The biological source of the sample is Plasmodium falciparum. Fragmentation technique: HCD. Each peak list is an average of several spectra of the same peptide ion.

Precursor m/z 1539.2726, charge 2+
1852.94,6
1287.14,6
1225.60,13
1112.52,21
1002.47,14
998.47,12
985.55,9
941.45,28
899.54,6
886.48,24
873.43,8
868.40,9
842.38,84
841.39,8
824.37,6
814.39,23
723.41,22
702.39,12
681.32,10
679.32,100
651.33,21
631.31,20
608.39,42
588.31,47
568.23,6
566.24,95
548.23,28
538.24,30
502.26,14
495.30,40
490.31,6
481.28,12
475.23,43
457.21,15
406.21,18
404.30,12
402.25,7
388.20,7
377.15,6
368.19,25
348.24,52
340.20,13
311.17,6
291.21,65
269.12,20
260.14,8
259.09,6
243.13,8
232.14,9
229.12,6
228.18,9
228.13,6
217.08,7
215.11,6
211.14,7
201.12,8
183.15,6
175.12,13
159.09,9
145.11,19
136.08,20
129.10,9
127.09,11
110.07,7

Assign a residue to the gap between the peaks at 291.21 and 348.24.
Gap 57.03: glycine (G), residue mass 57.02.

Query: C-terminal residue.
Lysine (K)

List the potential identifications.
* [iTRAQ4plex]-SSSC[Carbamidomethyl]IYVGNLPGNVIEEEVYDLFGK[iTRAQ4plex] | very strong, 99%

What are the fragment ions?
| m/z | ion |
|---|---|
| 679.32 | b5 |
| 566.24 | b4 |
| 842.38 | b6 |
| 291.21 | y1 |
| 348.24 | y2 |
| 608.39 | y4 |
| 495.30 | y3 |
| 538.24 | a4 |
| 548.23 | b4-H2O |
| 941.45 | b7 |
| 368.19 | internal-PGNV |
| 886.48 | y6 |
| 814.39 | a6 |
| 723.41 | y5 |
| 1112.52 | b9 |
| 651.33 | a5 |
| 269.12 | internal-PGN |
| 136.08 | imm. Y |
| 145.11 | cleaved tag |
| 406.21 | b3 |
| 1225.60 | b10 |
| 998.47 | b8 |
| 481.28 | internal-PGNVI |
| 985.55 | y7 |
| 232.14 | b1 |
| 243.13 | internal-IE |
| 201.12 | internal-EV-CO |
| 388.20 | b3-H2O |
| 211.14 | internal-LP |
| 824.37 | b6-H2O |
| 228.13 | internal-NL |
| 183.15 | internal-LP-CO |
| 229.12 | internal-EV |
| 259.09 | internal-EE |
| 1852.94 | y15 |

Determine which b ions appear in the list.
b1, b3, b4, b5, b6, b7, b8, b9 and b10.

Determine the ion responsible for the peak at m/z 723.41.
Peak at m/z 723.41, assigned y5: the last 5 residues (DLFGK), charge 1+.

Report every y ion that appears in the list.
y1, y2, y3, y4, y5, y6, y7 and y15.